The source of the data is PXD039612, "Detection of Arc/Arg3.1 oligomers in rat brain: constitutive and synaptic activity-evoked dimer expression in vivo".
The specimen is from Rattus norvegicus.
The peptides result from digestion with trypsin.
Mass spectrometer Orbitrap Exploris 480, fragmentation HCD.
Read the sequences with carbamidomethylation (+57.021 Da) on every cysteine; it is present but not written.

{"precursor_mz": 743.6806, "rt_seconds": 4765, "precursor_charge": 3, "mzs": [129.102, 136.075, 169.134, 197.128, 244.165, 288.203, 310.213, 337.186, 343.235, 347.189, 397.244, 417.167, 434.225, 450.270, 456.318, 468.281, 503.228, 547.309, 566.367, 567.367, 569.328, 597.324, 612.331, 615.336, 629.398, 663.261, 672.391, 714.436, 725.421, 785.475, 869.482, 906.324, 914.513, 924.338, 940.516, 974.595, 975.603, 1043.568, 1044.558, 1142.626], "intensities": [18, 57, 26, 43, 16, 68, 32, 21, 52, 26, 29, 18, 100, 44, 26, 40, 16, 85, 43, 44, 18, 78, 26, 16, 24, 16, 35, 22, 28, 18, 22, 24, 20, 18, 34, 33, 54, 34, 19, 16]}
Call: M(+15.99)VQQCCTYVEEITDLPVK
Confidence in the match: secure
Mods: oxidation on M1 | Chemical formula: C94H153N23O33S3 | Calculated monoisotopic mass: 2228.0163 Da | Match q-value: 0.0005 | Observed mass: 2228.020 Da | Order not fixed by the main ion series: M1-Q4, C6-T7, T13-D14, P16-K18
Fragment annotation: y3 at 343.235 | y4 at 456.318 | y6 at 672.391 | y7 at 785.475 | y8 at 914.513 | y9 at 1043.568 | y10 at 1142.626 | b4 at 503.228 | b5 at 663.261 | b7 at 924.338 | y1-H2O at 129.102 | b7-H2O at 906.324 | internal-LPV at 310.213 | imm(Y) at 136.075